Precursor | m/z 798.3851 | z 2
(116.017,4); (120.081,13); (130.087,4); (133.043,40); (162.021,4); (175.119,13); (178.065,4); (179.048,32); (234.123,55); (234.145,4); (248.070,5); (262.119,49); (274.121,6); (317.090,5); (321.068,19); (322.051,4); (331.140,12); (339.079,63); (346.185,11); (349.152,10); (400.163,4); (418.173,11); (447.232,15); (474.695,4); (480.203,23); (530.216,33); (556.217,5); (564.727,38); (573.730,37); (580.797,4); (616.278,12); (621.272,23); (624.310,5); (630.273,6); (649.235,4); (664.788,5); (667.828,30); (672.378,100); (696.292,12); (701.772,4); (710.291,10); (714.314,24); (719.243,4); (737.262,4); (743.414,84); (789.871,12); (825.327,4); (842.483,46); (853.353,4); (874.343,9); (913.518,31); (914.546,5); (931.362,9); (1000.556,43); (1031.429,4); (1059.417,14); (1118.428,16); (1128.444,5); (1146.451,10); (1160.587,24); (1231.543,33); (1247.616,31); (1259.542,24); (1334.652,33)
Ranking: {"NFSSC(+57.02)SAVAPKTGNR": "99%"}
Elemental formula: C65H106N22O23S
Bonds covered: 11 of 14
Protein match: Keratin, type II cuticular Hb5 (KRT85, P78386)
Protein positions: 17-31
Ions assigned:
m/z 175.12: y1
m/z 346.19: y3
m/z 447.23: y4
m/z 672.38: y6
m/z 743.41: y7
m/z 842.48: y8
m/z 913.52: y9
m/z 1000.56: y10
m/z 1160.59: y11
m/z 580.80: y11^2
m/z 1247.62: y12
m/z 624.31: y12^2
m/z 1334.65: y13
m/z 667.83: y13^2
m/z 262.12: b2
m/z 349.15: b3
m/z 853.35: b8
m/z 331.14: b3-H2O
m/z 418.17: b4-H2O
m/z 737.26: b7-NH3
m/z 234.12: a2
m/z 789.87: precursor-NH3^2
m/z 248.07: internal SC(+57.02)
m/z 120.08: immonium F
m/z 133.04: immonium C(cam)
Likely interfering peptide: C(+57.02)YRPHC(+57.02)GQSLC(+57.02)C(+57.02) [z=2] - y1 179.05, y2 339.08, b3 480.20, b5 714.31, b6 874.34, b7 931.36, b9 1146.45, b10 1259.54

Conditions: Source organism: Homo sapiens. Protease: trypsin. Acquired on Q Exactive with HCD.